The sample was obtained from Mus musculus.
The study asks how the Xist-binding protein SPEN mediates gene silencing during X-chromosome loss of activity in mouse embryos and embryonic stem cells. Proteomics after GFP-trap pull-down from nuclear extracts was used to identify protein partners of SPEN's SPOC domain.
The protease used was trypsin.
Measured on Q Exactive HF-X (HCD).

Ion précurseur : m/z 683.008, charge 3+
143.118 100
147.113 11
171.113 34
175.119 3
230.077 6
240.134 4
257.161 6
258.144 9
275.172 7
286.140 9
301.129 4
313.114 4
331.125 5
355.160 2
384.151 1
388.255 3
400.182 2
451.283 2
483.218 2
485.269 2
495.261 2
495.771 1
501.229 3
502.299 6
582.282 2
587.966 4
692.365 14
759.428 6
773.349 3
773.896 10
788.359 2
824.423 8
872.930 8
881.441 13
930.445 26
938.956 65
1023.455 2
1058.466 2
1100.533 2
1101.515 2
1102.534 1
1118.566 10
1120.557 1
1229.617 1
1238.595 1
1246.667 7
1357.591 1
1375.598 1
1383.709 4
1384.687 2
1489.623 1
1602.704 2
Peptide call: AVDNTYHKETEKENLQK (99%)
Molecular formula: C87H139N25O32
Calculated mass: 2046.0018 Da
Protein match: Targeting protein for Xklp2 (Tpx2, A2APB8)
Organism: Mus musculus
Precursor neutral mass: 2046.002 Da
Order not fixed by the main ion series: A1-V2, T10-E11, K12-E13
Explained peaks: 143.118 -> a_2; 938.956 -> y_15++; 171.113 -> b_2; 930.445 -> y_15-NH3++; 692.365 -> y_11++; 881.441 -> y_14++; 147.113 -> y_1; 1118.566 -> y_9; 773.896 -> y_12++; 258.144 -> a_3; 286.140 -> b_3; 824.423 -> y_13++; 872.930 -> y_14-NH3++; 1246.667 -> y_10; 275.172 -> y_2; 502.299 -> y_4; 759.428 -> y_6; 257.161 -> y_2-H2O; 230.077 -> internal DN; 331.125 -> internal DNT; 313.114 -> internal DNT-H2O; 1383.709 -> y_11; 301.129 -> internal YH; 587.966 -> y_14+++; 388.255 -> y_3; 501.229 -> b_5; 495.261 -> y_8++; 483.218 -> b_5-H2O; 485.269 -> y_4-NH3; 400.182 -> b_4